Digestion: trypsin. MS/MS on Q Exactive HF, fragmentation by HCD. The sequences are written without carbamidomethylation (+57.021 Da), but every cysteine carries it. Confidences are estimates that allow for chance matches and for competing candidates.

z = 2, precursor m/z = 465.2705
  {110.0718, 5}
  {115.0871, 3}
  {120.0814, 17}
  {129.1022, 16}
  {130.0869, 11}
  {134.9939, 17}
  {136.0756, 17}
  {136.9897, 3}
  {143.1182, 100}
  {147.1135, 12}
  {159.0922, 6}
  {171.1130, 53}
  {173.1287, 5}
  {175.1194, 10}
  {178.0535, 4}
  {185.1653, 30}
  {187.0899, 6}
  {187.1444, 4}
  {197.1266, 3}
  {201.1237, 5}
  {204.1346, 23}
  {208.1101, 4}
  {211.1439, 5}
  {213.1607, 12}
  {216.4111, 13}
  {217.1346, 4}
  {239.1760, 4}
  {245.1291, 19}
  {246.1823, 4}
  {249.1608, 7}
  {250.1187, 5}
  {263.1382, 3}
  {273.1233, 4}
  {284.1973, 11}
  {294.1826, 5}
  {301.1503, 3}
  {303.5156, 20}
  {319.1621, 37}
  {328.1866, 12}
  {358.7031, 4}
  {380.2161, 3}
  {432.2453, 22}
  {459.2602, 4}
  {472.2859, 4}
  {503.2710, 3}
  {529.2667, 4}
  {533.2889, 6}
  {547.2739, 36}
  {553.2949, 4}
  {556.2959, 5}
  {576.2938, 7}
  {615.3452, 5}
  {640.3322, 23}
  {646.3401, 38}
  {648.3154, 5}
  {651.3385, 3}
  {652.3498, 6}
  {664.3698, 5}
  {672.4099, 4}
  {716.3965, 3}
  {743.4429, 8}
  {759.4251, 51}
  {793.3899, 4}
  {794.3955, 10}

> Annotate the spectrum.
m/z 143.1182: a2
m/z 171.1130: b2
m/z 759.4251: y7
m/z 646.3401: y6
m/z 319.1621: y3
m/z 547.2739: y5
m/z 185.1653: int VL-CO
m/z 204.1346: y2
m/z 432.2453: y4
m/z 129.1022: y1-H2O
m/z 328.1866: int LVD
m/z 147.1135: y1
m/z 213.1607: int VL
m/z 130.0869: y1-NH3
m/z 284.1973: b3
m/z 529.2667: y5-H2O
m/z 380.2161: y7^2
m/z 301.1503: y3-H2O

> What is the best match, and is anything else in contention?
1. AVLVDIDGK	near certain

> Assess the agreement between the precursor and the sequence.
Theory gives m/z 465.2687; the error is then +3.8 ppm.

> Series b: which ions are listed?
b2 and b3.

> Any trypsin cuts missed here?
Count: 0.